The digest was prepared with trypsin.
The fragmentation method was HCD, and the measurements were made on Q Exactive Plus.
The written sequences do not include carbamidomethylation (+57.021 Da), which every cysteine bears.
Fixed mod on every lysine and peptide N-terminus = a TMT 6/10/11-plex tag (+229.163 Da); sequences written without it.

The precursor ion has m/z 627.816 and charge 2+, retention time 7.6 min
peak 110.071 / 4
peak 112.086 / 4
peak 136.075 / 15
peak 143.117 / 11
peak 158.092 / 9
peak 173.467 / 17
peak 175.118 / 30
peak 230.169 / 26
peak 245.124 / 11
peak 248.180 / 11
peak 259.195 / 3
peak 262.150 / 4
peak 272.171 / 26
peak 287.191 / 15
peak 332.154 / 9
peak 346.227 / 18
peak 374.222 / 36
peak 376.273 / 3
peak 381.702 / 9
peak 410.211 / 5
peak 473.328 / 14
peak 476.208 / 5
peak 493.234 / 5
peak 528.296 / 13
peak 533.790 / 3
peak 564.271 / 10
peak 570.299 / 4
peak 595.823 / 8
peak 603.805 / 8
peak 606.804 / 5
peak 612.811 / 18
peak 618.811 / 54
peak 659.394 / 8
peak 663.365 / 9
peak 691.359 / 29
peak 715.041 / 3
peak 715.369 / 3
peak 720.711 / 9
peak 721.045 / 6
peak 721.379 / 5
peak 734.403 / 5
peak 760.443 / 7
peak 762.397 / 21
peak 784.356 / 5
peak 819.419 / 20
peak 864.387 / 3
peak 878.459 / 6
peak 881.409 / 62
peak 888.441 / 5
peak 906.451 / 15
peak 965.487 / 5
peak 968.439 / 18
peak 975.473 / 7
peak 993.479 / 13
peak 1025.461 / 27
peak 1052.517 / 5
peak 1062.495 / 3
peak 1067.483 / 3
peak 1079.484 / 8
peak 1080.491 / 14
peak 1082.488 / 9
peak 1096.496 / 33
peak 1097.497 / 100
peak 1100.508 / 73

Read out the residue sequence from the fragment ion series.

The precursor sits at m/z 627.816 with charge 2+, so the neutral mass is 1253.617 Da.

The y ladder begins at 19.018 (water plus a proton) and is read from the C-terminus:
y1 175.118: +156.100 = R
y2 262.150: +87.032 = S
y(n) 493.234: +231.084 = a gap (could be A + C(+57.02), in either order)
y(n) 564.271: +71.037 = A
y(n) 784.356: +220.085 = a gap (could be G + Y, in either order)
y(n) 881.409: +97.053 = P
y(n) 968.439: +87.030 = S
Going from the last y ion to the whole peptide (MH+): 286.19 = G with the terminal +229.16

The b ladder begins at 1.007 (a proton) and is read from the N-terminus:
b1 287.191: +286.184 = G with the terminal +229.16
b2 374.222: +87.031 = S
b4 528.296: +154.074 = a gap (could be G + P, in either order)
b5 691.359: +163.063 = Y
b6 762.397: +71.038 = A
b7 819.419: +57.022 = G
b8 906.451: +87.032 = S
b9 993.479: +87.028 = S
Subtract the last b ion from the whole peptide (MH+, less water): 243.14 = a gap (could be R + S, in either order)

Joining the ladders at b 528.296 and y 784.356: 57.02 = G

Calculated mass 1253.620 Da; matched peptide GSPGYAGSSSR.

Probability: 99%
Interpreted peaks: y1 175.118, y2 262.150, y5 493.234, y6 564.271, y8 784.356, y9 881.409, y10 968.439, b1 287.191, b2 374.222, b4 528.296, b5 691.359, b6 762.397, b7 819.419, b8 906.451, b9 993.479, y1-NH3 158.092, y2-NH3 245.124, y3-NH3 332.154, y5-NH3 476.208, y9-NH3 864.387, b8-H2O 888.441, b9-H2O 975.473, b10-H2O 1062.495, a1 259.195, a2 346.227, a5 663.365, a6 734.403, a8 878.459, a9 965.487, p-H2O²⁺ 618.811, R-NH3 immonium 112.086, Y immonium 136.075, intact tag 230.169